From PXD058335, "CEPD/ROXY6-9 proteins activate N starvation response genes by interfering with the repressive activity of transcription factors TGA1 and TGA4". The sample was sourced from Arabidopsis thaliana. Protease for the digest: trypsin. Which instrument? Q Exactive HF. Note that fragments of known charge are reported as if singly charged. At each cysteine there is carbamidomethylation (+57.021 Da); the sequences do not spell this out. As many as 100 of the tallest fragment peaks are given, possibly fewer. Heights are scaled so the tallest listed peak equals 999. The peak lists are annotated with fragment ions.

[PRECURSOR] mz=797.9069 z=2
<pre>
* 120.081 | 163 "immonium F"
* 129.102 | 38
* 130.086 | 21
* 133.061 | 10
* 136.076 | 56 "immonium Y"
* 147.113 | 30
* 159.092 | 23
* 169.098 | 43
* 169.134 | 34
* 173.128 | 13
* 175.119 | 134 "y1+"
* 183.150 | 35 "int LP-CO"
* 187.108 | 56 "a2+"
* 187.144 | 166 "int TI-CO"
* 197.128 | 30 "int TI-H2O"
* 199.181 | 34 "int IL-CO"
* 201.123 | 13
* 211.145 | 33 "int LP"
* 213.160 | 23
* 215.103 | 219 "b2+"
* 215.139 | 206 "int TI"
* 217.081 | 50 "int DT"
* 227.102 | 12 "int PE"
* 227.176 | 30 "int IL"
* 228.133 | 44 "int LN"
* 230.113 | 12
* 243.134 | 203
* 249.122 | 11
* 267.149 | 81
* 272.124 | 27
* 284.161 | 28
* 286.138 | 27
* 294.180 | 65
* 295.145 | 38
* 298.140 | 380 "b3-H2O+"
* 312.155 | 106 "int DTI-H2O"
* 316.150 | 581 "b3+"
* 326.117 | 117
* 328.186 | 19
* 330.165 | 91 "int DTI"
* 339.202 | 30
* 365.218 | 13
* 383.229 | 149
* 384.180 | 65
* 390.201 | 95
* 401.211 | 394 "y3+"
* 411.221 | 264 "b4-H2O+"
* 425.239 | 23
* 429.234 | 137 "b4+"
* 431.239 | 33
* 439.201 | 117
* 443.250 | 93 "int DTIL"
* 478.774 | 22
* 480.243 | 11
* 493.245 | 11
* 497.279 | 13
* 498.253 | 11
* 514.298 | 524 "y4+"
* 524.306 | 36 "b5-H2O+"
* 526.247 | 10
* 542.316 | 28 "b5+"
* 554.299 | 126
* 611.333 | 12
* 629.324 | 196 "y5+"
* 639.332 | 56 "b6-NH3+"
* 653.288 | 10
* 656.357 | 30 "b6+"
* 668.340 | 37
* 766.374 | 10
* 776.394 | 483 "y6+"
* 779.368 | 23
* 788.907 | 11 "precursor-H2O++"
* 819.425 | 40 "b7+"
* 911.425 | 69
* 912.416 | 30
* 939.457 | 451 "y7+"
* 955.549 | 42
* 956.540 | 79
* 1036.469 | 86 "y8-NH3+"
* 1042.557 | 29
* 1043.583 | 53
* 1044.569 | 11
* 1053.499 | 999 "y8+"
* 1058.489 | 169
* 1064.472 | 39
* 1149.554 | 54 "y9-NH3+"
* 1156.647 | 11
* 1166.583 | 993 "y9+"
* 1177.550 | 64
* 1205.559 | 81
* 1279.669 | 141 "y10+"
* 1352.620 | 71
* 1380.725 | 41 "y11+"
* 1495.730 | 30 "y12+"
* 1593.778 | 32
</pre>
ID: VDTILNYFDLPER (near certain, 99%)
Chemical formula: C73H111N17O23 | Calculated mass: 1593.8039 Da | Precursor mass error: -2.9 ppm | Matched intensity: 75% | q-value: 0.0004 | Measured neutral mass: 1593.799 Da | Order not fixed by the main ion series: P11-E12